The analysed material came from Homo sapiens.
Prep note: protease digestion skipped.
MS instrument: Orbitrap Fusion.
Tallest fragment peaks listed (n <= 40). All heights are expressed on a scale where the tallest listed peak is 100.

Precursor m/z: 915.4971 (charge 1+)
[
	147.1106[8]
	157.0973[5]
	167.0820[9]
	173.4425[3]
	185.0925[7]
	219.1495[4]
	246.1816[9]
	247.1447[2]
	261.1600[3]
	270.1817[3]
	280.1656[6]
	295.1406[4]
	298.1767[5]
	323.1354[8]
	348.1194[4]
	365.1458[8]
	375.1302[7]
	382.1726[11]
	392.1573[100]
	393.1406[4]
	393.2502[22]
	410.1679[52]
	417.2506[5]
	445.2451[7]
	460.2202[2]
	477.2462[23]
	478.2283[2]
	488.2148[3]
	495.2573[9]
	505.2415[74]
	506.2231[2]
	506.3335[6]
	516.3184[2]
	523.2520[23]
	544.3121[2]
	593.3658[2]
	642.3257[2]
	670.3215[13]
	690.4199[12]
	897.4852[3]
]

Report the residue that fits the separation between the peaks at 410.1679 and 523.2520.
A gap of 113.0841 fits leucine or isoleucine (L/I), residue mass 113.0841.

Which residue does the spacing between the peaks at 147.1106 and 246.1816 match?
It works out to 99.0710, which fits valine (V) (residue mass 99.0684).

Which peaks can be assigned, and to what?
* 147.1106 = y1
* 246.1816 = y2
* 393.2502 = y3
* 506.3335 = y4
* 593.3658 = y5
* 690.4199 = y6
* 323.1354 = b3
* 410.1679 = b4
* 523.2520 = b5
* 670.3215 = b6
* 392.1573 = b4-H2O
* 393.1406 = b4-NH3
* 505.2415 = b5-H2O
* 506.2231 = b5-NH3
* 295.1406 = a3
* 382.1726 = a4
* 495.2573 = a5
* 642.3257 = a6
* 897.4852 = precursor-H2O
* 157.0973 = int(PS-CO)
* 167.0820 = int(PS-H2O)
* 185.0925 = int(PS)
* 219.1495 = int(FV-CO)
* 247.1447 = int(FV)
* 261.1600 = int(LF)
* 280.1656 = int(PSL-H2O)
* 298.1767 = int(PSL)
* 445.2451 = int(PSLF)
* 544.3121 = int(PSLFV)

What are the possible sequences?
- (-17.03)-QNPSLFVK	0.99